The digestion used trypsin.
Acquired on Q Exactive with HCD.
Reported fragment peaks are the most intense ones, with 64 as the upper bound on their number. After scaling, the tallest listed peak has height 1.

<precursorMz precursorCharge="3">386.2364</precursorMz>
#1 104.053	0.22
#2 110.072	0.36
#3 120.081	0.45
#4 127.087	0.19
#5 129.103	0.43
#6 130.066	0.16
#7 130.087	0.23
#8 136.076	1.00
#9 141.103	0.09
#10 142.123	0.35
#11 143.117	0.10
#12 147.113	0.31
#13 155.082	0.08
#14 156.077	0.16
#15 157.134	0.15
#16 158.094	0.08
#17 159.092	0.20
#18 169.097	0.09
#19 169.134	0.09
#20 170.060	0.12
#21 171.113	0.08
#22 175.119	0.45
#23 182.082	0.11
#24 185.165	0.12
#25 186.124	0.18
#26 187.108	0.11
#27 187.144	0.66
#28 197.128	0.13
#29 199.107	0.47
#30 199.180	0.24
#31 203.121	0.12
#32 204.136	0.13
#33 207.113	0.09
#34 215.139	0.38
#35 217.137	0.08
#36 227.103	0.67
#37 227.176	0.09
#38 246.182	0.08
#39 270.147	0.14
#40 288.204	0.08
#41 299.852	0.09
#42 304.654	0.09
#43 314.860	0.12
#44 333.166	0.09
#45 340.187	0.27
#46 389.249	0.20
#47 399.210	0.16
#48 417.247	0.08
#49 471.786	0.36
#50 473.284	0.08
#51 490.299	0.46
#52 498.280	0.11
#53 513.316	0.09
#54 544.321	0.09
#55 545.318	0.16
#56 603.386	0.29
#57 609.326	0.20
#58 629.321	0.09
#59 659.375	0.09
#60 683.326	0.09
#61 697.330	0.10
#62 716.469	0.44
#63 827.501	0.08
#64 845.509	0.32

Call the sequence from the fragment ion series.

The precursor ion (m/z 386.2364, charge 3+) has a neutral mass of 1155.687 Da.

y-ion ladder, read starting at the C-terminus, from H2O plus a proton (19.018):
y1 147.113: +128.095 = K
y2 204.136: +57.023 = G
y3 389.249: +185.113 = K(+57.02)
y4 490.299: +101.050 = T
y5 603.386: +113.087 = L/I
y6 716.469: +113.083 = L/I
y7 845.509: +129.040 = E
Remaining mass between the last y ion and MH+: 311.19 = an unassigned stretch

Result: <311.19>ELLTK(cam)GK, incomplete where a mass is shown. L = Leu or Ile.

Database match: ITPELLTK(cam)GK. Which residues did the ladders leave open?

311.19 Da is ITP, whose residues add up to 311.185.
Total: 1155.686 Da calculated, 1155.687 Da from the precursor.

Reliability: very likely, 90%
Annotation:
129.103,y1-H2O
130.087,y1-NH3
147.113,y1
186.124,y2-H2O
187.108,y2-NH3
187.144,a2
197.128,b2-H2O
204.136,y2
215.139,b2
314.860,y8+++
340.187,PEL internal
389.249,y3
471.786,y8++
490.299,y4
603.386,y5
716.469,y6
827.501,y7-H2O
845.509,y7